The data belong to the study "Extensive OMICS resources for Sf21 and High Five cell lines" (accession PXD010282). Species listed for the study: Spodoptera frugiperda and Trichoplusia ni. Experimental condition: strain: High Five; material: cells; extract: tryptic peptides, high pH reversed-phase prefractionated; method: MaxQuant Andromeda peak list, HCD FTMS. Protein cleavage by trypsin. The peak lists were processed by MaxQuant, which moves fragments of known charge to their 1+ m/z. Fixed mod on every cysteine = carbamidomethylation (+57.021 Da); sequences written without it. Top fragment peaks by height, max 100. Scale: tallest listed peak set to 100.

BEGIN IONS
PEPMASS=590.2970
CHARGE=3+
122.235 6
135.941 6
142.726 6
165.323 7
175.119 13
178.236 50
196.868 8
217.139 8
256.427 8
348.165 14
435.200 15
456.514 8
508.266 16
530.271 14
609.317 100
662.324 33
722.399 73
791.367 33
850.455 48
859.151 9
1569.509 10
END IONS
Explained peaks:
mz,ion
175.119,y1
348.165,b3
435.200,b4
508.266,y3
530.271,b5-18
609.317,y4
662.324,b6
722.399,y5
791.367,b7
850.455,y6
Candidate peptides: {"LN[-17.0265]HSLNEQQITWFR": 0.70}
Observed mass: 1767.869 Da